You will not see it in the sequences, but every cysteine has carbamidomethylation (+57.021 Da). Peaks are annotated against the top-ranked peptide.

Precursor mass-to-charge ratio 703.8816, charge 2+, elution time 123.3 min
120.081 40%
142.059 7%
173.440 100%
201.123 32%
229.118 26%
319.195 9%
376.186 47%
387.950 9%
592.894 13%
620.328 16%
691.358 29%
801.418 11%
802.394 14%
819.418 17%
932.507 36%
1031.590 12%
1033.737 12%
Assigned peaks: 319.195 = y3, 620.328 = y6, 691.358 = y7, 819.418 = y8, 932.507 = y9, 1031.590 = y10, 229.118 = b2, 376.186 = b3, 801.418 = y8-H2O, 802.394 = y8-NH3, 201.123 = a2, 120.081 = immonium F
First choice: DLFVLQASDVATK
Confidence: 99%
Other contenders: none close
Modified residues: none; Share of listed intensity explained: 67%; Backbone bonds with an ion: 7 of 12; Stretches of unproven order: D1-L2, S8-V10, A11-K13

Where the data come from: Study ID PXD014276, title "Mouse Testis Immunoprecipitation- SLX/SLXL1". In terms of species, the sample is from Mus musculus. The proteins had been digested by trypsin. Ion dissociation was performed by HCD.